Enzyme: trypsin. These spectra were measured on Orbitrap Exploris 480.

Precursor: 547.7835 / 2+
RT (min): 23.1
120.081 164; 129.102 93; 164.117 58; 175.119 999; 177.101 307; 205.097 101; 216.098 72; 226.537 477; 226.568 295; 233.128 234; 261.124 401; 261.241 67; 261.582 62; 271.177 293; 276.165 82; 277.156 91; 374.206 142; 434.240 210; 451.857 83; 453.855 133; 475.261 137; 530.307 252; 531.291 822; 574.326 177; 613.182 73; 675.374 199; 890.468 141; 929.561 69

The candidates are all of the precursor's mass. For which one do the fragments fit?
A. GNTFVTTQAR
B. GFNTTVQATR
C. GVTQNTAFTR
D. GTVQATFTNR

Which one? B, GFNTTVQATR. Matches among the b and y ions: 3 for A, 7 for B, 2 for C and 1 for D.

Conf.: firm, 99%
Matched peaks:
imm F: 120.081
y1: 175.119
a2: 177.101
b2: 205.097
y2: 276.165
y4: 475.261
y5: 574.326
y6: 675.374
y8: 890.468